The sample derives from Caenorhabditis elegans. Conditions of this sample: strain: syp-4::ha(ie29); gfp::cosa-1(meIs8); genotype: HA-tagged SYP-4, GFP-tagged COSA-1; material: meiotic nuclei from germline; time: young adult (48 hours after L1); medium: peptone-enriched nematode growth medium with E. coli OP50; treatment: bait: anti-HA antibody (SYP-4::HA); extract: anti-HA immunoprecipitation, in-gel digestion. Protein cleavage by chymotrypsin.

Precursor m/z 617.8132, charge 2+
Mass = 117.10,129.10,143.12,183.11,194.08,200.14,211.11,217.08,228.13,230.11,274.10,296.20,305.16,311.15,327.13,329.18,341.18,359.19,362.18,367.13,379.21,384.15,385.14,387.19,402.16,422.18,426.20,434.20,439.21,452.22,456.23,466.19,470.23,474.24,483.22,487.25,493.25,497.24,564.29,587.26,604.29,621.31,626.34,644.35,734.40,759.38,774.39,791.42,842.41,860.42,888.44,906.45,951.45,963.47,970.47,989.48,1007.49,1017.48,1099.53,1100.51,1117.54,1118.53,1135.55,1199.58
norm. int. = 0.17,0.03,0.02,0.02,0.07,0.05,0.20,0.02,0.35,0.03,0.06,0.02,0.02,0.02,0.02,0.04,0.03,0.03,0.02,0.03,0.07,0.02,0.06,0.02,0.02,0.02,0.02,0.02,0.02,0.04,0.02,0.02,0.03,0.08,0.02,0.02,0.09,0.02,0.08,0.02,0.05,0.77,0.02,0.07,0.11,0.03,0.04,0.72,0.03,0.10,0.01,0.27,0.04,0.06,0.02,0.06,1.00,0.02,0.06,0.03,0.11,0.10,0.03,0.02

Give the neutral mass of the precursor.
1233.612 Da, i.e. (m/z − 1.00728) × 2.

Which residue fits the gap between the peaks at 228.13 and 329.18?
The gap comes to 101.05. The residue that fits is threonine (T), residue mass 101.05.

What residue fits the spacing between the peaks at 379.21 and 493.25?
A residue mass of 114.04, that of asparagine (N), matches the observed gap of 114.04.

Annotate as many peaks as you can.
200.14 = a2, 211.11 = b2-17, 217.08 = internal TN(deam), 228.13 = b2, 230.11 = internal QT, 274.10 = internal TN(deam)G, 305.16 = y2-17, 329.18 = b3, 362.18 = y3-17, 379.21 = y3, 387.19 = internal TN(deam)GI, 402.16 = internal QTN(deam)G, 426.20 = b4-18, 483.22 = b5-18, 493.25 = y4, 564.29 = y5, 604.29 = y6-17, 621.31 = y6, 734.40 = y7, 774.39 = y8-17, 791.42 = y8, 906.45 = y9, 989.48 = y10-18, 1007.49 = y10, 1117.54 = y11-18, 1118.53 = y11-17, 1135.55 = y11

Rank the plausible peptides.
VQTN(deam)GIGANGRF (confident)

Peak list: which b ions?
b2 and b3.

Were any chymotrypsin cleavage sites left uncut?
The peptide contains none.

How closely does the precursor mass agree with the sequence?
The calculated m/z is 617.8124, so the error is +1.3 ppm.

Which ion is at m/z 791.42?
You are looking at y8 at m/z 791.42, which corresponds to the last 8 residues (GIGANGRF), charge 1+.